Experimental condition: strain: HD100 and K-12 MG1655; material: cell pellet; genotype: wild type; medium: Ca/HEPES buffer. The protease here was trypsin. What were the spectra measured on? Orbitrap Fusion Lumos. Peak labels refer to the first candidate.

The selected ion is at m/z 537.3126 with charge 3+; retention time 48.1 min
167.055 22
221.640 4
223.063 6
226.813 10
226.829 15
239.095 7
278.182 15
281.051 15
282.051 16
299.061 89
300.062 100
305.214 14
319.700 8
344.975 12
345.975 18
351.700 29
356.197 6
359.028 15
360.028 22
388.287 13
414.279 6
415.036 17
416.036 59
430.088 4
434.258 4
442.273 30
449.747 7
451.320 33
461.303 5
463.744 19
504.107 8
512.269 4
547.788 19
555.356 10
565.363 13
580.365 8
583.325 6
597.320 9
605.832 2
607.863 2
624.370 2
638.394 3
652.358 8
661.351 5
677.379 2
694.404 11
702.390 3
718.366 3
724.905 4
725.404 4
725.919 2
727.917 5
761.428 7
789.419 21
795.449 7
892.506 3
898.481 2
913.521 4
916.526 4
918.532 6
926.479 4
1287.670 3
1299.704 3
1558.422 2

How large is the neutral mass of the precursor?
1608.916 Da, where the mass equals 3 times (m/z − 1.00728).

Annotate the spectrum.
b1^2: 221.640
b2^2: 278.182
intact tag: 305.214
b3^2: 351.700
a1: 414.279
b1: 442.273
y1: 451.320
b2: 555.356
y2: 580.365
b3-CH4SO: 638.394
y3-NH3: 677.379
y3: 694.404
b3: 702.390
y4: 795.449
b5: 916.526

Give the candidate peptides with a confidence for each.
#1 (+304.21)-HLM(+15.99)LTNEK(+304.21) [0.99]

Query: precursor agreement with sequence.
The error is +0.3 ppm, given a calculated m/z of 537.3124.

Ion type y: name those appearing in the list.
y1, y2, y3 and y4.

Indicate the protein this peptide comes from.
Uncharacterized protein (Bd0217, Q6MR80), residues 47 to 54.

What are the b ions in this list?
b1, b2, b3 and b5.